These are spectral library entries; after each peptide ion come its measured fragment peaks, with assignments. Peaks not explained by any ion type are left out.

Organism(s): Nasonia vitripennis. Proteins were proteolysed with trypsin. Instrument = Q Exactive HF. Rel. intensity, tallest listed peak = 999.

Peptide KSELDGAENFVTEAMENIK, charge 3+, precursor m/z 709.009
147.113 149 y1
173.128 91 internal-VT-CO
183.112 69 internal-VT-H2O
201.123 155 internal-VT
203.102 82 internal-TE-CO
213.086 60 internal-TE-H2O
215.139 62 internal-EL-CO
217.081 74 internal-SE
226.081 55 internal-EN-H2O
231.097 106 internal-TE
243.134 53 internal-EL
244.091 89 internal-EN
260.195 66 y2
374.241 193 y3
375.132 63 internal-MEN
485.270 53 y4-H2O
503.281 116 y4
546.249 139 b10++
630.304 60 b6
634.323 255 y5
701.346 164 b7
705.360 454 y6
830.387 217 b8
834.401 327 y7
917.437 58 y8-H2O
927.400 86 b9-NH3
935.449 999 y8
944.430 589 b9
1016.504 54 y9-H2O
1034.517 228 y9
1063.507 68 a10
1073.488 61 b10-H2O
1074.481 76 b10-NH3
1091.497 517 b10
Assignment confidence: confident, 99%

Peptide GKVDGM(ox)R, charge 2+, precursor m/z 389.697
72.081 49 immonium V
84.081 200 immonium K-NH3
168.113 44 b2-H2O
169.097 177 b2-NH3
175.119 68 y1
186.124 999 b2
257.198 53 a3
267.181 166 b3-H2O
285.192 208 b3
315.178 255 y3-CH4SO
329.188 45 y6-CH4SO++
357.698 367 precursor-CH4SO++
361.187 92 y6++
379.176 293 y3
380.692 26 precursor-H2O++
381.186 23 precursor-NH3++
400.218 51 b4
430.205 368 y4-CH4SO
494.203 424 y4
529.273 655 y5-CH4SO
593.272 484 y5
Assignment confidence: confident, 99%

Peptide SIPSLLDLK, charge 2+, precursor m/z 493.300
70.066 386 immonium P
84.081 69 immonium K-NH3
86.097 669 immonium L/I
129.102 190 y1-H2O
130.086 53 y1-NH3
147.113 154 y1
157.097 50 internal-PS-CO
167.081 28 internal-PS-H2O
173.128 999 a2
183.112 33 b2-H2O
183.149 40 internal-IP-CO
185.092 94 internal-PS
201.123 489 b2
211.144 28 internal-IP
229.118 56 internal-LD
242.185 31 y2-H2O
260.196 344 y2
280.165 36 b3-H2O
298.176 72 b3
342.202 27 internal-LLD
375.222 54 y3
393.241 450 y7++
480.281 34 b5-H2O
488.306 50 y4
526.286 225 internal-PSLLD
601.393 73 y5
639.370 29 internal-PSLLDL
688.423 167 y6
785.475 300 y7
Assignment confidence: confident, 99%

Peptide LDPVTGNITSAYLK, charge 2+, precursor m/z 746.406
129.102 253 y1-H2O
130.086 69 y1-NH3
136.075 159 immonium Y
147.112 140 y1
201.123 147 a2
229.117 112 b2
260.196 95 y2
298.174 164 a3
312.154 79 internal-DPV
326.171 117 b3
423.260 86 y3
494.298 55 y4
581.329 92 y5
623.345 198 y12-H2O++
632.349 593 y12++
682.378 265 y6
795.458 93 y7
909.500 94 y8
966.523 390 y9
1067.571 999 y10
1166.638 145 y11
1263.691 134 y12
Assignment confidence: confident, 99%